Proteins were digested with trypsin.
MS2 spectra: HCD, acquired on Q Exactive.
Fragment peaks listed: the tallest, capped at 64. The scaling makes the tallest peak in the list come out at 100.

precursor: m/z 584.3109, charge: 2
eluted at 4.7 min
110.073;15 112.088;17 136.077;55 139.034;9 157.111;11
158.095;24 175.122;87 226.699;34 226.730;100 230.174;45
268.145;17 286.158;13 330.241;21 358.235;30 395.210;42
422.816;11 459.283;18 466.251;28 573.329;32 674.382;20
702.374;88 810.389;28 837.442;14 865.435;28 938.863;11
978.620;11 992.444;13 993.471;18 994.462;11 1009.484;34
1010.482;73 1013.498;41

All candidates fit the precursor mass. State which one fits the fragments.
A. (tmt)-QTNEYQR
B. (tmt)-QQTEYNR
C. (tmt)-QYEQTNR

(tmt)-QTNEYQR, candidate A. Match counts for b and y ions: 8 for A, 4 for B and 4 for C.

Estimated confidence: confident, 99%
Matched peaks: 112.088 (imm. R-NH3); 136.077 (imm. Y); 157.111 (y1-H2O); 158.095 (y1-NH3); 175.122 (y1); 230.174 (whole tag); 286.158 (y2-NH3); 330.241 (a1); 358.235 (b1); 459.283 (b2); 466.251 (y3); 573.329 (b3); 674.382 (a4); 702.374 (b4); 810.389 (y6); 837.442 (a5); 865.435 (b5)